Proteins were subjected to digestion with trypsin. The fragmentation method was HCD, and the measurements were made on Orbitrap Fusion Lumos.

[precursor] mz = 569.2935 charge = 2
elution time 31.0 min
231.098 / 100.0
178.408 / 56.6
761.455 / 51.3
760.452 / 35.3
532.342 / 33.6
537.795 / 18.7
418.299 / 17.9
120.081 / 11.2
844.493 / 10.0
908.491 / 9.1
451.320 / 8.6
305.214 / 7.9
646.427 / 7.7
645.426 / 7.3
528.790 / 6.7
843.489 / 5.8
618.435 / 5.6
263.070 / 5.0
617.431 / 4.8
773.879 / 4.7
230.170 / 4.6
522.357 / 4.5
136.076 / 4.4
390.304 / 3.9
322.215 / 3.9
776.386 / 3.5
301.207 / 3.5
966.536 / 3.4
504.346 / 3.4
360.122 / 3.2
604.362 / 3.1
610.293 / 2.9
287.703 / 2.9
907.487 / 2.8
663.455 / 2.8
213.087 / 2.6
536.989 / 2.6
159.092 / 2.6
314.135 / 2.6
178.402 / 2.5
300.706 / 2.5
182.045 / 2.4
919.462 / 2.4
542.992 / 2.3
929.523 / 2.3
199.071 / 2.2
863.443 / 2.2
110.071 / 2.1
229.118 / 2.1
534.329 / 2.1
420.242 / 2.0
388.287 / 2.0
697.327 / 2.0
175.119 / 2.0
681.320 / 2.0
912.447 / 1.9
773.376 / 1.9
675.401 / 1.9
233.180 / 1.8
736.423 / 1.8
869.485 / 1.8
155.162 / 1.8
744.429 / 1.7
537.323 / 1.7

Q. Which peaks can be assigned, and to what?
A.
m/z 231.098: y2 +PD
m/z 418.299: b1 +(+304.21)-L
m/z 532.342: b2 +N
m/z 645.426: b3 +I
m/z 760.452: b4 +D
m/z 907.487: b5 +M(+15.99)
m/z 213.087: y2-18
m/z 314.135: y3-64
m/z 360.122: y3-18
m/z 843.489: b5-64
m/z 390.304: a1
m/z 504.346: a2
m/z 617.431: a3
m/z 229.118: int ID
m/z 263.070: int DM(+15.99)
m/z 305.214: whole tag

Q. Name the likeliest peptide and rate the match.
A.
1. (+304.21)-LNIDM(+15.99)PD, secure, 98%

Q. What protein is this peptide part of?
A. Transmembrane protein 185B (TMEM185B, Q9H7F4), residues 344 to 350.